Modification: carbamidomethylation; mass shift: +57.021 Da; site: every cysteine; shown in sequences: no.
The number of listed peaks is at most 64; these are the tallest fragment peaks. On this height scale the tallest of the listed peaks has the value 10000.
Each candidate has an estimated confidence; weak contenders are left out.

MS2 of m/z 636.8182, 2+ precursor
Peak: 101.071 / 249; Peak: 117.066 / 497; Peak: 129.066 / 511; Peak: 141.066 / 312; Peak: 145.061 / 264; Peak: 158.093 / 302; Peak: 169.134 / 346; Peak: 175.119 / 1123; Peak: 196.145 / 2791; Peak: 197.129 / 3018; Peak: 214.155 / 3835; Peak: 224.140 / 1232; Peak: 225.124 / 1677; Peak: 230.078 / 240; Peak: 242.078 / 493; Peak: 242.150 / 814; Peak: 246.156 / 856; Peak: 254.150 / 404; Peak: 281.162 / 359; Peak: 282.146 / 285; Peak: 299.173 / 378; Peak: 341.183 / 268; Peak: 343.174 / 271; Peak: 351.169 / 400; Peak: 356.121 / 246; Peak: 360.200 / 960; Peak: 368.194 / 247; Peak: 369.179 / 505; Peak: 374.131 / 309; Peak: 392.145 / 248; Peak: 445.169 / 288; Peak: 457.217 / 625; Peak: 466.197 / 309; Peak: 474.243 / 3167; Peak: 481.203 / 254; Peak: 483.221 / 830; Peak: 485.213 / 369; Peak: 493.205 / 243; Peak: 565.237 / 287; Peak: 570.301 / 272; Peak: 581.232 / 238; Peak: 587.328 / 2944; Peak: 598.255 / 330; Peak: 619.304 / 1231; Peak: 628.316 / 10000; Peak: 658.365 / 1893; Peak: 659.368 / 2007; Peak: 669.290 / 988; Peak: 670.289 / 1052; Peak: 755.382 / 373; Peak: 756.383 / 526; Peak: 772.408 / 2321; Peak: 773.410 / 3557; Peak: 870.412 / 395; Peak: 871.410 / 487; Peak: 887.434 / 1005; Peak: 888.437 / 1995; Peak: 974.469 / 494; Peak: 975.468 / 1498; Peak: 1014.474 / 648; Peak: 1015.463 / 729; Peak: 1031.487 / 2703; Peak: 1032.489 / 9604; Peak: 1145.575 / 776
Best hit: QLGSDNALNNAR 0.99
PTMs: none
Formula: C50H85N19O20
Precursor error: +0.0 ppm
Matched intensity: 42%
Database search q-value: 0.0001
Protein match: Small ribosomal subunit protein uS5c (KIW84_072995, A0A9D4ZVY5)
Residues: 275-286
Organism: Pisum sativum
Neutral mass: 1271.622 Da
Order taken from the database: Q1-L2
Fragment matches:
Peak: 101.071 / 249 "a1"; Peak: 117.066 / 497 "int(GS-CO)"; Peak: 129.066 / 511 "?"; Peak: 141.066 / 312 "?"; Peak: 145.061 / 264 "int(GS)"; Peak: 158.093 / 302 "y1-NH3"; Peak: 169.134 / 346 "?"; Peak: 175.119 / 1123 "y1"; Peak: 196.145 / 2791 "?"; Peak: 197.129 / 3018 "?"; Peak: 214.155 / 3835 "a2"; Peak: 224.140 / 1232 "b2-H2O"; Peak: 225.124 / 1677 "b2-NH3"; Peak: 230.078 / 240 "int(DN)"; Peak: 242.078 / 493 "?"; Peak: 242.150 / 814 "b2"; Peak: 246.156 / 856 "y2"; Peak: 254.150 / 404 "?"; Peak: 281.162 / 359 "b3-H2O"; Peak: 282.146 / 285 "b3-NH3"; Peak: 299.173 / 378 "b3"; Peak: 341.183 / 268 "?"; Peak: 343.174 / 271 "y3-NH3"; Peak: 351.169 / 400 "?"; Peak: 356.121 / 246 "?"; Peak: 360.200 / 960 "y3"; Peak: 368.194 / 247 "b4-H2O"; Peak: 369.179 / 505 "b4-NH3"; Peak: 374.131 / 309 "int(GSDN)"; Peak: 392.145 / 248 "?"; Peak: 445.169 / 288 "?"; Peak: 457.217 / 625 "y4-NH3"; Peak: 466.197 / 309 "?"; Peak: 474.243 / 3167 "y4"; Peak: 481.203 / 254 "?"; Peak: 483.221 / 830 "b5-H2O"; Peak: 485.213 / 369 "?"; Peak: 493.205 / 243 "?"; Peak: 565.237 / 287 "?"; Peak: 570.301 / 272 "y5-NH3"; Peak: 581.232 / 238 "?"; Peak: 587.328 / 2944 "y5"; Peak: 598.255 / 330 "?"; Peak: 619.304 / 1231 "?"; Peak: 628.316 / 10000 "?"; Peak: 658.365 / 1893 "y6"; Peak: 659.368 / 2007 "?"; Peak: 669.290 / 988 "b7-NH3"; Peak: 670.289 / 1052 "?"; Peak: 755.382 / 373 "y7-NH3"; Peak: 756.383 / 526 "?"; Peak: 772.408 / 2321 "y7"; Peak: 773.410 / 3557 "?"; Peak: 870.412 / 395 "y8-NH3"; Peak: 871.410 / 487 "?"; Peak: 887.434 / 1005 "y8"; Peak: 888.437 / 1995 "?"; Peak: 974.469 / 494 "y9"; Peak: 975.468 / 1498 "?"; Peak: 1014.474 / 648 "?"; Peak: 1015.463 / 729 "?"; Peak: 1031.487 / 2703 "y10"; Peak: 1032.489 / 9604 "?"; Peak: 1145.575 / 776 "?"

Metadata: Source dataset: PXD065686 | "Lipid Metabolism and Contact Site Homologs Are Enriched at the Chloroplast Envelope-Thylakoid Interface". Sample from Lathyrus oleraceus. Conditions of this sample: material: chloroplast membrane fraction; extract: sucrose gradient membrane fraction, in-gel tryptic digest. The digest was prepared with trypsin. The peptides were measured on Orbitrap Eclipse.